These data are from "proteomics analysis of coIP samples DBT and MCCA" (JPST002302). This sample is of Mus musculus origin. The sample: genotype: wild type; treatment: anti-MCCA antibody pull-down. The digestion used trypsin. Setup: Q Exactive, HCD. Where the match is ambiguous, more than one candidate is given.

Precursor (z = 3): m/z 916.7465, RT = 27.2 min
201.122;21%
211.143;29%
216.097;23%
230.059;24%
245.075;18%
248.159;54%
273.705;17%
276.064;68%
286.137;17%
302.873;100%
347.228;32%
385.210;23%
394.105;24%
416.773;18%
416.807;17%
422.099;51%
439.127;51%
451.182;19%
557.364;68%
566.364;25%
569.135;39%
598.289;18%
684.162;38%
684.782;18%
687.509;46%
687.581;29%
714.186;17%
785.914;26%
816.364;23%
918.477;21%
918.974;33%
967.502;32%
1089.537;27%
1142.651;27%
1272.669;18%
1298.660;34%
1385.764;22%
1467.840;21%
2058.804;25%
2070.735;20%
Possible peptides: {"C[Carbamidomethyl]DYMDEVTYGELEKEEAQPIVTK via the M+1 peak": "85%"}
Formula: C118H183N27O44S2; Calculated mass: 2746.2354 Da; Bonds covered: 9 of 22; Neutral mass: 2747.218 Da (M+1 peak); Residues the ladder does not order: C1-D2, D5-E6, V7-Y9, G10-E13, K14-Q18, P19-I20, T22-K23
Peak labels: 248.159 [y2 +TK]; 347.228 [y3 +V]; 557.364 [y5 +PI]; 1142.651 [y10]; 785.914 [y14 2+]; 967.502 [y17 2+ +VTY]; 1089.537 [y19 2+ +DE]; 276.064 [b2 +C[Carbamidomethyl]D]; 439.127 [b3 +Y]; 451.182 [internal-TYGE]